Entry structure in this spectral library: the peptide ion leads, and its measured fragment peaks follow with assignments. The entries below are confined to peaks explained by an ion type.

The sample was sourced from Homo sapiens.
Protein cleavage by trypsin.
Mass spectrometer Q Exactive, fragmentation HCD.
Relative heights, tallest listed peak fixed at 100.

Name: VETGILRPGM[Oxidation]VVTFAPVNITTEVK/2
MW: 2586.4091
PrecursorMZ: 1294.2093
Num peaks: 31
120.081 8 Imm-F
129.102 25 y1-H2O
130.086 10 y1-NH3
147.113 17 y1
201.124 6 a2
246.181 28 y2
311.171 30 int(PVN)
357.214 13 y3-H2O
375.227 8 y3
424.257 12 int(PVNI)
476.271 19 y4
577.321 28 y5
690.408 9 y6
769.458 20 b7
794.441 6 b15^2
804.445 11 y7
1000.569 24 y9
1006.071 8 b19^2
1071.609 7 y10
1180.172 6 y22^2
1240.708 7 a12
1262.223 100 precursor-CH4SO^2
1268.694 9 b12
1285.217 7 precursor-H2O^2
1285.728 13 precursor-H2O^2 iso1
1369.763 5 b13
1452.833 6 b14-CH4SO
1516.821 13 b14
1523.854 21 b15-CH4SO
1587.860 39 b15
2011.111 6 b19
Certainty: secure